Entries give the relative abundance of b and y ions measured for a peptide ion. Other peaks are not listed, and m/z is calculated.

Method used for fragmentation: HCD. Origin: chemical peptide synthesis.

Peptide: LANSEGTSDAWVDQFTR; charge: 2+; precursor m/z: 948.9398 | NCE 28
175.119	160	y1
185.128	270	b2
276.167	270	y2
299.171	360	b3
386.203	210	b4
423.235	350	y3
515.246	250	b5
551.294	519	y4
572.267	60	b6
666.321	999	y5
691.820	20	y12^2+
756.342	40	y13^2+
760.347	30	b8
765.389	839	y6
799.858	50	y14^2+
856.879	140	y15^2+
875.374	120	b9
892.398	30	y16^2+
946.411	90	b10
951.468	709	y7
1022.505	490	y8
1132.491	70	b11
1137.532	370	y9
1224.564	639	y10
1231.559	50	b12
1325.612	230	y11
1346.586	30	b13
1382.634	859	y12
1511.676	180	y13
1598.708	130	y14
1712.751	20	y15

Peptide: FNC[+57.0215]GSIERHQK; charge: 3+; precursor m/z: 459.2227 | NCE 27
147.113	30	y1
262.119	160	b2
275.171	30	y2
284.669	10	y4^2+
349.191	10	y5^2+
405.733	20	y6^2+
412.230	20	y3
422.149	20	b3
449.249	50	y7^2+
477.759	320	y8^2+
551.248	40	b9^2+
557.775	999	y9^2+
568.331	50	y4
614.796	889	y10^2+
697.374	40	y5
810.458	20	y6
897.490	20	y7
954.512	30	y8

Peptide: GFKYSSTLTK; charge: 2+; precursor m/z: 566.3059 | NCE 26
147.113	90	y1
205.097	50	b2
248.160	120	y2
333.192	80	b3
361.245	20	y3
462.292	10	y4
464.261	769	y8^2+
493.253	10	b9^2+
496.255	150	b4
537.795	100	y9^2+
549.324	70	y5
583.287	30	b5
636.356	410	y6
771.367	20	b7
799.420	999	y7
884.451	60	b8
927.515	220	y8
985.499	50	b9

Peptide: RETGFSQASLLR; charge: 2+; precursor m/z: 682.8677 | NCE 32
175.119	999	y1
286.151	100	b2
288.203	60	y2
439.212	80	b8^2+
444.220	50	b4
482.728	70	b9^2+
488.319	50	y4
559.356	90	y5
591.289	80	b5
687.415	50	y6
774.447	90	y7
806.379	90	b7
877.416	150	b8
964.448	240	b9
978.537	150	y9
1077.532	280	b10
1079.584	280	y10
1190.616	380	b11
1208.627	320	y11

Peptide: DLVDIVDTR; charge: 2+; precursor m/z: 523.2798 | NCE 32
175.119	40	y1
229.118	649	b2
276.167	639	y2
328.187	110	b3
391.194	110	y3
443.214	100	b4
490.262	260	y4
603.346	360	y5
718.373	999	y6
817.441	519	y7

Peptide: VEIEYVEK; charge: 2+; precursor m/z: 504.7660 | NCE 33
147.113	280	y1
229.118	729	b2
276.155	300	y2
342.202	40	b3
375.224	290	y3
390.711	20	y6^2+
471.245	40	b4
538.287	440	y4
634.308	100	b5
667.330	430	y5
780.414	999	y6
909.456	450	y7

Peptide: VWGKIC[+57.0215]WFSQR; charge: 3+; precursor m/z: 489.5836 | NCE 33
175.119	220	y1
286.155	140	b2
303.178	60	y2
390.210	390	y3
442.198	30	y6^2+
498.740	20	y7^2+
537.278	470	y4
562.787	230	y8^2+
582.787	60	b9^2+
591.298	869	y9^2+
684.338	559	y10^2+
723.357	440	y5
744.386	20	b6
883.388	999	y6
996.472	639	y7
1124.567	40	y8
1164.566	20	b9
1181.588	80	y9

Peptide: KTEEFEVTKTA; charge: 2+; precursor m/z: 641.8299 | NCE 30
191.103	697	y2
230.150	883	b2
319.198	418	y3
359.193	116	b3
420.245	325	y4
482.735	46	b8^2+
488.235	116	b4
519.314	139	y5
546.782	70	b9^2+
597.306	929	b10^2+
635.304	163	b5
648.356	116	y6
764.346	349	b6
795.425	139	y7
863.415	837	b7
924.467	93	y8
964.462	999	b8
1053.510	232	y9
1092.557	488	b9
1154.558	349	y10

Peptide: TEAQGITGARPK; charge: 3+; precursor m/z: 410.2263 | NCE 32
147.113	20	y1
231.098	390	b2
244.166	90	y2
264.666	60	y5^2+
302.135	70	b3
315.190	210	y6^2+
371.732	10	y7^2+
430.193	20	b4
464.272	30	y9^2+
471.304	110	y4
487.215	100	b5
499.791	50	y10^2+
528.325	669	y5
629.373	999	y6
742.457	70	y7
799.478	350	y8

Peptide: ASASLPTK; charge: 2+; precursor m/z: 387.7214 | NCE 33
147.113	170	y1
159.076	220	b2
248.160	150	y2
345.213	999	y3
458.297	110	y4
545.329	220	y5
616.366	230	y6
703.398	140	y7

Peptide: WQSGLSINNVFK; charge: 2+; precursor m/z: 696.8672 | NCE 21
147.113	40	y1
294.181	90	y2
315.145	699	b2
393.250	10	y3
402.177	100	b3
459.199	20	b4
507.293	30	y4
572.283	90	b5
603.828	80	y11^2+
621.336	90	y5
659.315	30	b6
734.420	80	y6
772.399	20	b7
821.452	250	y7
934.536	40	y8
991.557	160	y9
1078.589	999	y10
1099.553	30	b10
1206.648	30	y11
1246.621	10	b11

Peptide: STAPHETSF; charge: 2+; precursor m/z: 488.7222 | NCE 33
166.086	999	y1
189.087	519	b2
253.118	330	y2
354.166	30	y3
494.236	40	b5
620.267	569	y5
623.278	250	b6
717.320	659	y6
724.326	150	b7
788.357	480	y7
811.358	140	b8
889.405	40	y8